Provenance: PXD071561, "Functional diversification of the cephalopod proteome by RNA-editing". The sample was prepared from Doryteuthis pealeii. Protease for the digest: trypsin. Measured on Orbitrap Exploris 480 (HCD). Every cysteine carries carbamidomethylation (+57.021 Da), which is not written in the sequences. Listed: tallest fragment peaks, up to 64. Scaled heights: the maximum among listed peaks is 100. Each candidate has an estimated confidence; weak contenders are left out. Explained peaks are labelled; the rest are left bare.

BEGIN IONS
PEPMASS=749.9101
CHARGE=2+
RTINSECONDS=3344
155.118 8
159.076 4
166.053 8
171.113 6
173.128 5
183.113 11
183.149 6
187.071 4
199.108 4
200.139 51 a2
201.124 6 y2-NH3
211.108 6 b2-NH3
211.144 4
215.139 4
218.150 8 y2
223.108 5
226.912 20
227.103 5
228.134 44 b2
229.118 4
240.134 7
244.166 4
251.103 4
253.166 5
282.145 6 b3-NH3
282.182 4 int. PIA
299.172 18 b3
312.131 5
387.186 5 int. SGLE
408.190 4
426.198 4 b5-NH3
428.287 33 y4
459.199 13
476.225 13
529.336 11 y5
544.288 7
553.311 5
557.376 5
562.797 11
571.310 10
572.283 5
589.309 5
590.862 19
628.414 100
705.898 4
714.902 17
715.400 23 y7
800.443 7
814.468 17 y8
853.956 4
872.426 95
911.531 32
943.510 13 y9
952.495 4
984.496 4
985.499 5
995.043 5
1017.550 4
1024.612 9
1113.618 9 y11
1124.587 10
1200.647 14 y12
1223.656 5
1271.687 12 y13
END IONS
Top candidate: NLASGLEVGETPIAK [near certain]
Modifications: none; Calculated monoisotopic mass: 1497.8039 Da; Error: +1.2 ppm; Intensity explained: 35%; Backbone bonds with an ion: 9 of 14; Protein: Sodium/potassium-transporting ATPase subunit alpha (A4LAB2); Peptide ends: one end was not made by the enzyme